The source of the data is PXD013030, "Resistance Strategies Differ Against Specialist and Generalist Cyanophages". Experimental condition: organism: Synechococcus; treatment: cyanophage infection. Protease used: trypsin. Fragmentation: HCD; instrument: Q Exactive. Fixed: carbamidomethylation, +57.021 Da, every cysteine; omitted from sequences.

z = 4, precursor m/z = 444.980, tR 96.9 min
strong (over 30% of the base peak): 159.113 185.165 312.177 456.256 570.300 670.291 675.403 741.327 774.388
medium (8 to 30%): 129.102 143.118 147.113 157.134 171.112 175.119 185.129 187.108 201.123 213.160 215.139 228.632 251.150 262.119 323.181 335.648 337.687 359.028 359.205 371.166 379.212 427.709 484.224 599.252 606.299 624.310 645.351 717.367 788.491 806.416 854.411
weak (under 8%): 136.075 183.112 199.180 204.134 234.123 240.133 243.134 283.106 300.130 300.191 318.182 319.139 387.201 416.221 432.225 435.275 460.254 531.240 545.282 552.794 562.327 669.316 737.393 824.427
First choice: LHQSTGLSVLAADGDHR [99%]
PTMs: none | Formula: C74H121N25O26 | Theoretical neutral mass: 1775.8915 Da | Explained intensity: 34% | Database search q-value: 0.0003 | Measured neutral mass: 1775.891 Da | Order taken from the database: L1-H2, S4-G6, G14-D15
Assignments:
175.12,y1
251.15,b2
300.13,y5(2+)
300.19,LSV internal
312.18,y2
335.65,y6(2+)
371.17,y7(2+)
379.21,b3
427.71,y8(2+)
484.22,y4
599.25,y5
606.30,b6-H2O
624.31,b6
670.29,y6
737.39,b7
741.33,y7
806.42,b8-H2O
824.43,b8
854.41,y8